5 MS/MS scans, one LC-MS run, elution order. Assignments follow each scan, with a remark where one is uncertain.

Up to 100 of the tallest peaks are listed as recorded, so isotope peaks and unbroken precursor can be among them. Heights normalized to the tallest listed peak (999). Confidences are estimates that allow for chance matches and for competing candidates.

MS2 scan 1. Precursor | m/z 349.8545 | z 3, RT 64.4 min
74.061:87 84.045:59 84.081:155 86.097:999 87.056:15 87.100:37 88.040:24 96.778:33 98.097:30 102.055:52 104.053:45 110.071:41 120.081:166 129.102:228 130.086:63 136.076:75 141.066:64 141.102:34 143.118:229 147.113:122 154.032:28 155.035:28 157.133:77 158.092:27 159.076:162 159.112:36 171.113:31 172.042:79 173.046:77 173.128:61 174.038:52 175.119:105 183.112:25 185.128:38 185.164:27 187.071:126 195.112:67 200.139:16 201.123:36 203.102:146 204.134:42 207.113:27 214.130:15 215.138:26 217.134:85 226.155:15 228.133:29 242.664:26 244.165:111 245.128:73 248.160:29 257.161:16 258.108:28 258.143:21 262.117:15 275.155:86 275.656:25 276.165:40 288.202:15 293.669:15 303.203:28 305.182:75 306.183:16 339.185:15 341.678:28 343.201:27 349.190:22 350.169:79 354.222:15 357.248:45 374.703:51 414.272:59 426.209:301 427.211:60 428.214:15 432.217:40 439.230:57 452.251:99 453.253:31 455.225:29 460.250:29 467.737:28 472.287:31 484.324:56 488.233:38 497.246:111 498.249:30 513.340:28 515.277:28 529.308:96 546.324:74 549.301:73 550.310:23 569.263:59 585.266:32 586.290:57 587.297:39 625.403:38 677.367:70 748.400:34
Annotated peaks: 147.113: y1, 74.061: y1++, 204.134: y2, 303.203: y3, 546.324: y5, 677.367: y6, 339.185: y6++, 748.400: y7, 374.703: y7++, 432.217: y8++, 467.737: y9++, 185.128: b2, 129.102: y1-H2O, 130.086: y1-NH3, 414.272: y4-NH3, 157.133: a2, 258.108: int ADA, 84.081: K-NH3 immonium, 86.097: L/I immonium, 88.040: D immonium, 104.053: M immonium, 87.100: L/I immonium M+1
Peptide: IADAMDKVGK 0.99
Formula: C44H78N12O15S
Neutral mass: 1046.542 Da

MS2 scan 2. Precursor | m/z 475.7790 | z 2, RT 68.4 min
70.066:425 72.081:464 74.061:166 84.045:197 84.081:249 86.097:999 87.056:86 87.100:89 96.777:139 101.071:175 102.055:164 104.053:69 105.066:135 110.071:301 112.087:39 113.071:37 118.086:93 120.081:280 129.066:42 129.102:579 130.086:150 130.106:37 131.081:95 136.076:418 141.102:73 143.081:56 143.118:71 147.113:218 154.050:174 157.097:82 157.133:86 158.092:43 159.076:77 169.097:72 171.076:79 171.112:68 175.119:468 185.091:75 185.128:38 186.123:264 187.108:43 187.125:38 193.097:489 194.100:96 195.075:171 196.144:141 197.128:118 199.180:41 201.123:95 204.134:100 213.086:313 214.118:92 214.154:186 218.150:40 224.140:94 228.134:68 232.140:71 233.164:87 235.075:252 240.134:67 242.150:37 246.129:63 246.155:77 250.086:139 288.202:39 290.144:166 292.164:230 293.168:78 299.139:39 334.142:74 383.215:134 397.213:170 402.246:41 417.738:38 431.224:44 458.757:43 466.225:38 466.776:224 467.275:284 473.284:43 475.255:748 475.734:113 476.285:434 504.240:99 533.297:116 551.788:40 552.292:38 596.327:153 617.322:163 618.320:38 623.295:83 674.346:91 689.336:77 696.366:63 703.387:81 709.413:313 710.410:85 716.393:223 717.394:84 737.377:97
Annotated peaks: 175.119: y1, 246.155: y2, 383.215: y3, 596.327: y5, 709.413: y6, 242.150: b2, 158.092: y1-NH3, 224.140: b2-H2O, 101.071: a1, 214.154: a2, 466.776: parent-H2O++, 72.081: V immonium, 84.045: Q-NH3 immonium, 86.097: L/I immonium, 87.056: N immonium, 110.071: H immonium, 112.087: R-NH3 immonium, 87.100: L/I immonium M+1, 710.410: y6 M+1
Peptide: QILNVHAR 0.60; alternatively something else 0.40
Neutral mass: 949.543 Da

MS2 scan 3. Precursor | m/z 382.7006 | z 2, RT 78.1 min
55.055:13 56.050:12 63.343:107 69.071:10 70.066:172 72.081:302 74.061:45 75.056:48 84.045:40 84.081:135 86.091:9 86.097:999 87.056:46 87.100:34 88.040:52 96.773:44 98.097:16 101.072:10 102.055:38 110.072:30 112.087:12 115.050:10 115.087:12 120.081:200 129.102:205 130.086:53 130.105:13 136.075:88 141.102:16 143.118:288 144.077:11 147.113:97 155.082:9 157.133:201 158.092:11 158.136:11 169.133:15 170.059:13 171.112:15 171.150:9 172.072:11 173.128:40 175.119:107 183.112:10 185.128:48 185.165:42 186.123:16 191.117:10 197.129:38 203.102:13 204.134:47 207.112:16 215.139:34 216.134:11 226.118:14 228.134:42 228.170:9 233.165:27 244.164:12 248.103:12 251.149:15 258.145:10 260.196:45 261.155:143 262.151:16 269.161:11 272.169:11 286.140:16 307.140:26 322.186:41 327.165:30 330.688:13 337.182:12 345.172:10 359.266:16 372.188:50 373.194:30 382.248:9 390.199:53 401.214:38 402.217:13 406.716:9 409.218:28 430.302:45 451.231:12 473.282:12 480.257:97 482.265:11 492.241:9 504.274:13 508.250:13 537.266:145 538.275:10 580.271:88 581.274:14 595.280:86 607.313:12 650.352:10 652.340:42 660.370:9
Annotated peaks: 147.113: y1, 204.134: y2, 390.199: y3, 537.266: y4, 650.352: y5, 115.050: b2, 228.134: b3, 129.102: y1-H2O, 130.086: y1-NH3, 186.123: y2-H2O, 372.188: y3-H2O, 87.056: a2, 84.081: K-NH3 immonium, 86.097: L/I immonium, 120.081: F immonium, 87.100: L/I immonium M+1, 130.105: y1-H2O M+1
Peptide: GGLFE(+57.02)GK 0.60; alternatively something else 0.40
Neutral mass: 763.387 Da

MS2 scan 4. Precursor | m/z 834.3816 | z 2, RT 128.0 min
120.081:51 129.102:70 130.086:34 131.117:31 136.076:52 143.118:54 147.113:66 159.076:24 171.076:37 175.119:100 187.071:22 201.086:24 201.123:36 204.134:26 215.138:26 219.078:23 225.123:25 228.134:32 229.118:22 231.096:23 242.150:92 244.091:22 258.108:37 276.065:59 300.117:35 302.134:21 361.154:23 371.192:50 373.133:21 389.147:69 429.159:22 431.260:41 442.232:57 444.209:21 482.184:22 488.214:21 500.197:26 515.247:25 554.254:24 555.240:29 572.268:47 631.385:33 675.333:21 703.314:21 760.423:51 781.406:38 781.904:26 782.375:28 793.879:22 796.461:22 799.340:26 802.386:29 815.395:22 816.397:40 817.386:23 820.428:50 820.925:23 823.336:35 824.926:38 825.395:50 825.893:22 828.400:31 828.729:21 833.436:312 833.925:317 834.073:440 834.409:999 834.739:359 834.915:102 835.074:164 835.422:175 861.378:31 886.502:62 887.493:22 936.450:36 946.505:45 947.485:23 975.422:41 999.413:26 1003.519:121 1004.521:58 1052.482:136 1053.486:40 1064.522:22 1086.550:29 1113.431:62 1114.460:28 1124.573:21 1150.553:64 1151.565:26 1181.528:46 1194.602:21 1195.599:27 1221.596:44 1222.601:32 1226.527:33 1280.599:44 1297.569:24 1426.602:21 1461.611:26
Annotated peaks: 147.113: y1, 799.340: y6, 999.413: y8, 1113.431: y9, 1226.527: y10, 1297.569: y11, 1426.602: y12, 242.150: b2, 371.192: b3, 442.232: b4, 129.102: y1-H2O, 130.086: y1-NH3, 225.123: b2-NH3, 136.076: Y immonium
Peptide: LQEAINAEDYDAM(+57.02)K 0.35; alternatively LQEAINAEDYD(+57.02)AMK 0.20; alternatively LQEAINAED(+57.02)YDAMK 0.20; alternatively something else 0.25
The site of the modification is ambiguous.
Neutral mass: 1666.749 Da

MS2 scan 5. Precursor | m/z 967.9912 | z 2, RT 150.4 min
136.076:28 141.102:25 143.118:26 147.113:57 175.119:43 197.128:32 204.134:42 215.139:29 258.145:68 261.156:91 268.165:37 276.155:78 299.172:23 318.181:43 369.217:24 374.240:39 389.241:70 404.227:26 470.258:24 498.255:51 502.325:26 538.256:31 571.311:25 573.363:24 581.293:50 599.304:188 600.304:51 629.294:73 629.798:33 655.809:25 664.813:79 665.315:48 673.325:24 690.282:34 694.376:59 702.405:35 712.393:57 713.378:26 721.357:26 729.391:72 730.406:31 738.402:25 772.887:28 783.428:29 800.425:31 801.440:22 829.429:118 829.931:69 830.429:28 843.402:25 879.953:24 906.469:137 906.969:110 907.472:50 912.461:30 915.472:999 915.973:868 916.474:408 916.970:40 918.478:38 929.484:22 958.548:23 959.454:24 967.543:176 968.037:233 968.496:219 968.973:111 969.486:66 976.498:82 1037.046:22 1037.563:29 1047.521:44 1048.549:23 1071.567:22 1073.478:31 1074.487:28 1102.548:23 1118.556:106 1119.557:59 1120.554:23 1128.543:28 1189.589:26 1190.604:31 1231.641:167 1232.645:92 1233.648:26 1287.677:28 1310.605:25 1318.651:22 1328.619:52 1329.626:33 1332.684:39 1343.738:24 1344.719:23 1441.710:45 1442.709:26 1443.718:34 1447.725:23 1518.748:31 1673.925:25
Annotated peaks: 147.113: y1, 276.155: y2, 389.241: y3, 502.325: y4, 573.363: y5, 702.405: y6, 918.478: y8, 1047.521: y9, 1231.641: y11, 1332.684: y12, 258.145: y2-H2O, 1443.718: y13-H2O, 268.165: b3-H2O, 1232.645: y11 M+1, 1233.648: y11 M+2
Peptide: ATLM(+57.02)ETIAETDEALIEK 0.30; alternatively ATLME(+57.02)TIAETDEALIEK 0.05; alternatively something else 0.65
The site of the modification is ambiguous.
Neutral mass: 1933.968 Da

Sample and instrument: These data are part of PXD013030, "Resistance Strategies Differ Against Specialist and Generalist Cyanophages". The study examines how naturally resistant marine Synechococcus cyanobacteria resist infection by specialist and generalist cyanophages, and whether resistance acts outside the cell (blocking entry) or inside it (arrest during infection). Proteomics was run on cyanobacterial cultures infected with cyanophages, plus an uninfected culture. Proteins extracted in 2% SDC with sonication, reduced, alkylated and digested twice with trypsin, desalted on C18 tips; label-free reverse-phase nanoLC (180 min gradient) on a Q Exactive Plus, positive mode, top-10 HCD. The sample was digested using trypsin. Dissociation method: HCD.